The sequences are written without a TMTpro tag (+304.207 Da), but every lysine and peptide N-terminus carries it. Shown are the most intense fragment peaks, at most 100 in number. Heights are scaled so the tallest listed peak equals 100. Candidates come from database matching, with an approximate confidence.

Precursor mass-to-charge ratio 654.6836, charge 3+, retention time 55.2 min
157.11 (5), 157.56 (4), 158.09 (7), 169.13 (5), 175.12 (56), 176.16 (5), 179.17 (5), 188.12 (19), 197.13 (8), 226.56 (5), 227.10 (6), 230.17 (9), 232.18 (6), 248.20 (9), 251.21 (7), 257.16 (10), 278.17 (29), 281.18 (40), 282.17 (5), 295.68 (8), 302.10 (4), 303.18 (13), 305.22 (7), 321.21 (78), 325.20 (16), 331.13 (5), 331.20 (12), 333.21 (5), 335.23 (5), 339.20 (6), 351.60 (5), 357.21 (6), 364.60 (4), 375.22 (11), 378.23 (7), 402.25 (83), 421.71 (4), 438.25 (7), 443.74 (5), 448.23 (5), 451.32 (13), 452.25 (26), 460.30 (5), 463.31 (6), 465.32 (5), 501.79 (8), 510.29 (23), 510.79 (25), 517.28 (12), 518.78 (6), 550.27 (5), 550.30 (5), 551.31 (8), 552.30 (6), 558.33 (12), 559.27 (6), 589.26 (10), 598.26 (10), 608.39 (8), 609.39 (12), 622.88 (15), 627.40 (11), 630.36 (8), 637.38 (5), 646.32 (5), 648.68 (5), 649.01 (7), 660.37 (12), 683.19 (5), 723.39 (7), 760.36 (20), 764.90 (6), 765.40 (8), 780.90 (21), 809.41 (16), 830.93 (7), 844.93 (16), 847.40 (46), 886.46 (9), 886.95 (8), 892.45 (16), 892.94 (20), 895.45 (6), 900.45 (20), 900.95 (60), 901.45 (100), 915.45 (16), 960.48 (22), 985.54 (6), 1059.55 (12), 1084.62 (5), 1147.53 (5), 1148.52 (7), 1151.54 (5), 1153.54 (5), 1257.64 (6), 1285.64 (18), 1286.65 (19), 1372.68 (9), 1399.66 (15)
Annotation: 402.25 = y(4) | 175.12 = y(1) | 847.40 = y(9) | 452.25 = b(5) 2+ | 960.48 = y(10) | 780.90 = b(12) 2+ | 760.36 = y(8) | 1286.65 = y(13) M+1 | 1285.64 = y(13) | 809.41 = b(13) 2+ | 844.93 = b(14) 2+ | 660.37 = b(3)-NH3 | 558.33 = b(7) 2+ | 517.28 = y(5) | 1059.55 = y(11) | 257.16 = y(2)-NH3 | 1372.68 = y(14) | 886.46 = b(5)-NH3 | 295.68 = b(2) 2+ | 501.79 = b(6) 2+ | 765.40 = y(15) 2+ M+1 | 630.36 = b(9) 2+ | 158.09 = y(1)-NH3 | 649.01 = p-H2O 3+ M+1 | 305.22 = cleaved tag | 723.39 = b(11) 2+ | 764.90 = y(15) 2+ | 339.20 = b(3) 2+ | 985.54 = b(6)-NH3 | 648.68 = p-H2O 3+ | 646.32 = y(6) | 443.74 = b(5)-NH3 2+ | 331.13 = internal SGGE | 157.11 = y(1)-H2O | 302.10 = internal GED
Peptide: ERSPEVLSGGEDGAVR [99%]
PTMs: only the fixed ones | Precursor error: +7.7 ppm | Intensity explained: 39% | Bonds covered: 14 of 15 | Source protein: THO complex subunit 6 homolog (Thoc6, Q5U4D9) | Organism: Mus musculus | Observed mass: 1961.029 Da | Order not fixed by the main ion series: P4-E5

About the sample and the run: Material from Mus musculus was analysed. The sample: run type: fraction series; material: hippocampus; fraction: 14. The proteins were cleaved with trypsin. Instrument and fragmentation method: Orbitrap Exploris 480, HCD.